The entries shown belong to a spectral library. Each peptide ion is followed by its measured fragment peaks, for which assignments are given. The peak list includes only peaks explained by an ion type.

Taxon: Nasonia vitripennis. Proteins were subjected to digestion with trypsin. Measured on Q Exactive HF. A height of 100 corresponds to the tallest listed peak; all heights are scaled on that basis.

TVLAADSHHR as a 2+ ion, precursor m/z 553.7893
86.097 <22> = L/I immonium
110.071 <5> = H immonium
173.128 <100> = a2
175.119 <25> = y1
185.129 <5> = internal LA
201.123 <69> = b2
312.178 <5> = y2
314.206 <19> = b3
361.669 <16> = y6++
397.188 <21> = y7++
444.723 <4> = y8-H2O++
453.729 <39> = y8++
536.268 <29> = y4
651.295 <20> = y5
722.335 <34> = y6
793.370 <51> = y7
906.453 <60> = y8
ID confidence: 99%

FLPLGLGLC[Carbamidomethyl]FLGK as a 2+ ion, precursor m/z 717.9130
120.081 <100> = F immonium
129.102 <28> = y1-H2O
130.086 <10> = y1-NH3
147.112 <22> = y1
183.149 <63> = internal LP-CO
187.107 <6> = y2-NH3
204.134 <21> = y2
211.144 <30> = internal LP
233.164 <56> = a2
261.158 <29> = b2
268.164 <23> = internal PLG
317.218 <7> = y3
358.211 <6> = b3
381.248 <7> = internal LPLG
464.285 <7> = y4
587.835 <50> = y11++
624.318 <12> = y5
737.397 <7> = y6
794.422 <35> = y7
907.498 <11> = y8
964.527 <73> = y9
1077.612 <25> = y10
1174.662 <33> = y11
ID confidence: 99%

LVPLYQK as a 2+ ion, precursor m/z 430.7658
70.066 <18> = P immonium
72.081 <28> = V immonium
84.045 <5> = Q-NH3 immonium
84.081 <13> = K-NH3 immonium
86.097 <100> = L/I immonium
101.071 <8> = Q immonium
129.102 <16> = y1-H2O
130.087 <4> = y1-NH3
136.075 <14> = Y immonium
147.113 <8> = y1
183.149 <9> = internal PL-CO
185.165 <39> = a2
197.128 <9> = internal VP
211.144 <8> = internal PL
213.159 <10> = b2
258.145 <3> = y2-NH3
324.688 <25> = y5++
438.234 <10> = y3
551.320 <4> = y4
586.366 <19> = b5
648.376 <12> = y5
ID confidence: 99%

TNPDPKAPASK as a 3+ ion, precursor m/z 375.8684
84.081 <44> = K-NH3 immonium
129.102 <88> = y1-H2O
130.086 <13> = y1-NH3
147.112 <37> = y1
185.091 <12> = internal PD-CO
199.070 <9> = b2-NH3
213.086 <38> = internal PD
216.098 <45> = b2
226.154 <10> = internal PK
349.712 <100> = y7++
402.236 <42> = y4
473.271 <30> = y5
601.365 <14> = y6
698.413 <33> = y7
ID confidence: 99%